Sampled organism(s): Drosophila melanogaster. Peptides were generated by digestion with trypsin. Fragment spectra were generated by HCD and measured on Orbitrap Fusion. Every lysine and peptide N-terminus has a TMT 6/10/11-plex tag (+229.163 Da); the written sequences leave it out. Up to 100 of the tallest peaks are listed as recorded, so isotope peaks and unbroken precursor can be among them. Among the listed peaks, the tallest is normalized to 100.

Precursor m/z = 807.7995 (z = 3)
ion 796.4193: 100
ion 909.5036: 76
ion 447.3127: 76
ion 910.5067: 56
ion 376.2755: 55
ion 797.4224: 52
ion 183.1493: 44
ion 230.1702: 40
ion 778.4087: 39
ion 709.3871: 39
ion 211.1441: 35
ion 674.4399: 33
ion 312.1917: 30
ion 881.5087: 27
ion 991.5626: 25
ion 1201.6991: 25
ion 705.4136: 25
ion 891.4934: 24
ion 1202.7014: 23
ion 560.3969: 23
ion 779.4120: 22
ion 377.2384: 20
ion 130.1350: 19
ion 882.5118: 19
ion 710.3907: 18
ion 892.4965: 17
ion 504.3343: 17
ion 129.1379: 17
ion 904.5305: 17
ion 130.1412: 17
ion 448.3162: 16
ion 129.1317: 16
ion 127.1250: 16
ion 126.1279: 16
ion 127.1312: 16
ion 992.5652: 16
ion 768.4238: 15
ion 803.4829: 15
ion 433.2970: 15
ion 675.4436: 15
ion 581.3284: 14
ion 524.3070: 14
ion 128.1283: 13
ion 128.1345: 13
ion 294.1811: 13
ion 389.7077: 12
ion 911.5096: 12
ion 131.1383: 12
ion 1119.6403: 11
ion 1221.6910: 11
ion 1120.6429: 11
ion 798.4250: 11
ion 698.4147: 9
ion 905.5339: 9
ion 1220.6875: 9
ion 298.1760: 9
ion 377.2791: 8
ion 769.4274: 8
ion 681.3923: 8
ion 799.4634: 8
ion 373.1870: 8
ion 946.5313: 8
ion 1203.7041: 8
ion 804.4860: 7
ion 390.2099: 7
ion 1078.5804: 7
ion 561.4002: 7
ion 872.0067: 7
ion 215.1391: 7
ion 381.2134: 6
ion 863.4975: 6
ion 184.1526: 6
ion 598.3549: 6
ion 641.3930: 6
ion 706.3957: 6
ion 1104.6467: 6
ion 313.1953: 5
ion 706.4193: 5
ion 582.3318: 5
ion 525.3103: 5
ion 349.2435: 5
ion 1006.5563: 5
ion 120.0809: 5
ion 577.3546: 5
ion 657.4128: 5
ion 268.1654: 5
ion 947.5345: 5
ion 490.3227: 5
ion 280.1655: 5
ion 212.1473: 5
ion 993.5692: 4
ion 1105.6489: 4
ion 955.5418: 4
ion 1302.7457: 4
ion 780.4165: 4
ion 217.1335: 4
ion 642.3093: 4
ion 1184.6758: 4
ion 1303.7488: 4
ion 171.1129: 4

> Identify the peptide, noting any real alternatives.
{"FFGQSIPITPLSTENLAK": 0.99}

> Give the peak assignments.
120.0809 F immonium | 126.1279 reporter ion | 127.1250 reporter ion | 127.1312 reporter ion | 128.1283 reporter ion | 128.1345 reporter ion | 129.1317 reporter ion | 129.1379 reporter ion | 130.1350 reporter ion | 130.1412 reporter ion | 131.1383 reporter ion | 183.1493 int(IP-CO) | 184.1526 int(IP-CO) isotope | 211.1441 int(IP) | 212.1473 int(IP) isotope | 215.1391 int(IT) | 230.1702 whole tag | 280.1655 int(SIP-H2O) | 294.1811 int(PIT-H2O) | 298.1760 int(SIP) | 312.1917 int(PIT) | 313.1953 int(PIT) isotope | 349.2435 a1 | 376.2755 y1 | 377.2384 b1 | 377.2791 y1 isotope | 447.3127 y2 | 448.3162 y2 isotope | 524.3070 b2 | 525.3103 b2 isotope | 560.3969 y3 | 561.4002 y3 isotope | 581.3284 b3 | 582.3318 b3 isotope | 642.3093 int(PLSTEN) | 657.4128 y4-NH3 | 674.4399 y4 | 675.4436 y4 isotope | 681.3923 a4 | 709.3871 b4 | 710.3907 b4 isotope | 768.4238 a5 | 769.4274 a5 isotope | 778.4087 b5-H2O | 779.4120 b5-H2O isotope | 780.4165 b5-H2O 2nd isotope | 796.4193 b5 | 797.4224 b5 isotope | 798.4250 b5 2nd isotope | 803.4829 y5 | 804.4860 y5 isotope | 881.5087 a6 | 882.5118 a6 isotope | 891.4934 b6-H2O | 892.4965 b6-H2O isotope | 904.5305 y6 | 905.5339 y6 isotope | 909.5036 b6 | 910.5067 b6 isotope | 911.5096 b6 2nd isotope | 991.5626 y7 | 992.5652 y7 isotope | 993.5692 y7 2nd isotope | 1006.5563 b7 | 1104.6467 y8 | 1105.6489 y8 isotope | 1119.6403 b8 | 1120.6429 b8 isotope | 1184.6758 y9-NH3 | 1201.6991 y9 | 1202.7014 y9 isotope | 1203.7041 y9 2nd isotope | 1220.6875 b9 | 1221.6910 b9 isotope | 1302.7457 y10 | 1303.7488 y10 isotope

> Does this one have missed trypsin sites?
No missed sites.

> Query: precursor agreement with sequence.
The m/z calculates to 807.7980, so the error is +1.9 ppm.